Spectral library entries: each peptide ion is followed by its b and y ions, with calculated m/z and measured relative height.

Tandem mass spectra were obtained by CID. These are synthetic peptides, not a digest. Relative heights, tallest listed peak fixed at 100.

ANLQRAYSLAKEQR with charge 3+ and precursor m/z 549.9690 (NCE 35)
175.1190 6 y1
186.0873 9 b2
280.6612 14 y4²⁺
299.1714 4 b3
303.1775 84 y2
316.1797 22 y5²⁺
372.7218 19 y6²⁺
409.2194 2 b7²⁺
416.2378 17 y7²⁺
427.2299 2 b4
432.2201 64 y3
452.7354 8 b8²⁺
497.7694 7 y8²⁺
509.2774 6 b9²⁺
533.2880 7 y9²⁺
544.7960 2 b10²⁺
560.3151 76 y4
583.3311 8 b5
608.8435 7 b11²⁺
611.3386 16 y10²⁺
631.3522 99 y5
654.3682 18 b6
673.3647 67 b12²⁺
675.3679 34 y11²⁺
731.9099 100 y12²⁺
737.3940 10 b13²⁺
744.4363 22 y6
788.9313 9 y13²⁺
817.4315 20 b7
831.4683 29 y7
904.4636 31 b8
994.5316 4 y8
1017.5476 23 b9
1065.5687 2 y9
1088.5847 34 b10

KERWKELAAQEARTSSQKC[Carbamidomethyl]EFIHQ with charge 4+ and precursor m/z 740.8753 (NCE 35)
284.1353 6 y2
364.7137 2 b5²⁺
397.2194 2 y3
414.2459 2 b3
417.1842 2 y6²⁺
429.2350 2 b6²⁺
455.5470 1 y11³⁺
481.2317 3 y7²⁺
485.7771 7 b7²⁺
507.5807 1 y12³⁺
521.2957 13 b8²⁺
544.2878 4 y4
545.2609 2 y8²⁺
556.8142 7 b9²⁺
566.6409 1 b14³⁺
588.7770 2 y9²⁺
595.6516 2 b15³⁺
600.3253 3 b4
616.9601 3 y15³⁺
620.8435 4 b10²⁺
624.6623 2 b16³⁺
632.2930 2 y10²⁺
640.6391 4 y16³⁺
664.3182 6 y17³⁺
667.3484 8 b17³⁺
673.3304 6 y5
682.8168 4 y11²⁺
685.3647 12 b11²⁺
702.0129 5 y18³⁺
710.0468 17 b18³⁺
720.8834 5 b12²⁺
728.4202 14 b5
760.8674 2 y12²⁺
763.3903 5 b19³⁺
787.7254 6 y20³⁺
796.3859 5 y13²⁺
798.9339 4 b13²⁺
806.4045 7 b20³⁺
833.3610 14 y6
849.4577 7 b14²⁺
855.4273 7 b21³⁺
857.4628 8 b6
860.9072 9 y14²⁺
892.9738 27 b15²⁺
901.7855 8 y22³⁺
924.9365 13 y15²⁺
936.4897 1 b16²⁺
938.8083 100 b23³⁺
944.7997 9 y23³⁺
960.4551 18 y16²⁺
961.4560 8 y7
970.5469 3 b7
995.9736 5 y17²⁺
1000.5190 25 b17²⁺
1041.5840 2 b8
1052.5156 5 y18²⁺
1064.5665 6 b18²⁺
1112.6211 2 b9

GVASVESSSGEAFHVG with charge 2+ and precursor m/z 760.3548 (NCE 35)
312.1666 24 y3
315.1663 16 b4
414.2347 23 b5
445.7038 2 y9²⁺
459.2350 16 y4
489.2198 2 y10²⁺
530.2722 48 y5
543.2773 27 b6
553.7411 5 y11²⁺
603.2753 4 y12²⁺
630.3093 22 b7
646.7913 5 y13²⁺
659.3148 18 y6
673.3046 30 b14²⁺
682.3099 12 y14²⁺
716.3362 62 y7
717.3414 37 b8
722.8388 58 b15²⁺
731.8441 14 y15²⁺
803.3682 45 y8
804.3734 34 b9
861.3948 7 b10
890.4003 46 y9
977.4323 75 y10
990.4374 40 b11
1061.4746 20 b12
1106.4749 100 y11
1205.5433 27 y12
1208.5430 34 b13
1345.6019 2 b14

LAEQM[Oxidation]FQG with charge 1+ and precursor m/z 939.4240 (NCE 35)
442.2296 2 b4
498.2017 11 y4
589.2650 20 b5
626.2603 10 y5
736.3334 49 b6
755.3029 9 y6
826.3400 2 y7
864.3920 100 b7

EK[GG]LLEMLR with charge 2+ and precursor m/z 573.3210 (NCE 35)
175.1190 17 y1
288.2030 46 y2
299.6816 2 b4²⁺
372.1878 19 b2
387.7307 1 y6²⁺
419.2435 80 y3
429.7231 1 b6²⁺
485.2718 17 b3
486.2652 6 b7²⁺
508.7997 11 y7²⁺
548.2861 100 y4
598.3559 6 b4
661.3702 85 y5
727.3985 7 b5
774.4542 96 y6
858.4390 3 b6
971.5230 7 b7